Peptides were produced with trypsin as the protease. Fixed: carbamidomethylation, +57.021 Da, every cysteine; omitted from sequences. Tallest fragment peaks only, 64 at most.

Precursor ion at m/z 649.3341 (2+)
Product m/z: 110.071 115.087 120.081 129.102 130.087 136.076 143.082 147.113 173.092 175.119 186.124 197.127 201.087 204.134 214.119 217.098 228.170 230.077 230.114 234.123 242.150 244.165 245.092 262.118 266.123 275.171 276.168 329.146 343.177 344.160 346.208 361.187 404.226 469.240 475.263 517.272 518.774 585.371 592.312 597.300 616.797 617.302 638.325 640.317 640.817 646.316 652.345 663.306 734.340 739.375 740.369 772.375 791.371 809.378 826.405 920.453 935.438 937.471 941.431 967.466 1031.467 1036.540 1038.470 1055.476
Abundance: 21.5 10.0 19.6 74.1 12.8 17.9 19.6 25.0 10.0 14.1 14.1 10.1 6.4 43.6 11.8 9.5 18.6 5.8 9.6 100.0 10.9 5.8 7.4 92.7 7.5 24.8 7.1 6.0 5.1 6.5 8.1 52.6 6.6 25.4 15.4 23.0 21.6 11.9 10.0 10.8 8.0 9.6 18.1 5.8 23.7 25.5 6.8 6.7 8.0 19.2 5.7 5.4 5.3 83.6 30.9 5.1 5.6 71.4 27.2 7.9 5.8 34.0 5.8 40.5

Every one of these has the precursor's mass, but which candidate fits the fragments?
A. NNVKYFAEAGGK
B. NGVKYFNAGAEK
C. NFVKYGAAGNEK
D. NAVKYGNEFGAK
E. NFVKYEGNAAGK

Candidate E: NFVKYEGNAAGK. Matched b and y ion counts: 3 for A, 2 for B, 11 for C, 3 for D and 15 for E.

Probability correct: 90%
Fragment annotation:
  115.087 internal-AA-CO
  120.081 imm. F
  129.102 y1-H2O
  130.087 y1-NH3
  136.076 imm. Y
  143.082 internal-AA
  147.113 y1
  186.124 y2-H2O
  204.134 y2
  228.170 internal-VK
  234.123 a2
  245.092 b2-NH3
  262.118 b2
  275.171 y3
  343.177 b3-H2O
  344.160 b3-NH3
  346.208 y4
  361.187 b3
  469.240 y9^2
  517.272 y6
  518.774 y10^2
  592.312 y11^2
  640.817 precursor-NH3^2
  646.316 y7
  652.345 b5
  791.371 y8-H2O
  809.378 y8
  920.453 y9-NH3
  937.471 y9
  1036.540 y10